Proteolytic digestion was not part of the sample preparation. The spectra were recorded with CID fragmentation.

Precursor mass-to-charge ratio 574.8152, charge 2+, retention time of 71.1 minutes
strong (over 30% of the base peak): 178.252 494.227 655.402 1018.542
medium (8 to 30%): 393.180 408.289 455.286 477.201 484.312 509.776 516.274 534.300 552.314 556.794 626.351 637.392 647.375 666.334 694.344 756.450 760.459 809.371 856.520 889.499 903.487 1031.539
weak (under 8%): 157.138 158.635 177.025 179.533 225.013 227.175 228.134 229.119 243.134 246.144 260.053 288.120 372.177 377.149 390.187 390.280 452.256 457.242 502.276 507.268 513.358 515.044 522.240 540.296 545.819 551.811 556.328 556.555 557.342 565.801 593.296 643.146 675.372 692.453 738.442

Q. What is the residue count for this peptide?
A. 10 amino acid residues.

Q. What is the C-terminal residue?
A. It is valine (V).

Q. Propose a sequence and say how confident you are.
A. LLLDTVTM(ox)QV
Posterior probability: 0.99

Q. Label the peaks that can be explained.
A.
227.175 b2
228.134 y2-H2O
229.119 y2-NH3
246.144 y2
377.149 int(TM(ox)Q)
393.180 y3
455.286 b4
477.201 y4-NH3
494.227 y4
556.328 b5
593.296 y5
637.392 b6-H2O
655.402 b6
694.344 y6
738.442 b7-H2O
756.450 b7
809.371 y7
903.487 b8
1031.539 b9

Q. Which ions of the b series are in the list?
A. b2, b4, b5, b6, b7, b8 and b9.

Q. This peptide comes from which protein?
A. Coatomer subunit gamma-1 (COPG1, Q9Y678), residues 847 to 856.

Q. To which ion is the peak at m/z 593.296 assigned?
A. Assignment for m/z 593.296: y5, i.e. the last 5 residues (VTMQV), charge 1+.

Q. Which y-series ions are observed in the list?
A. y2, y3, y4, y5, y6 and y7.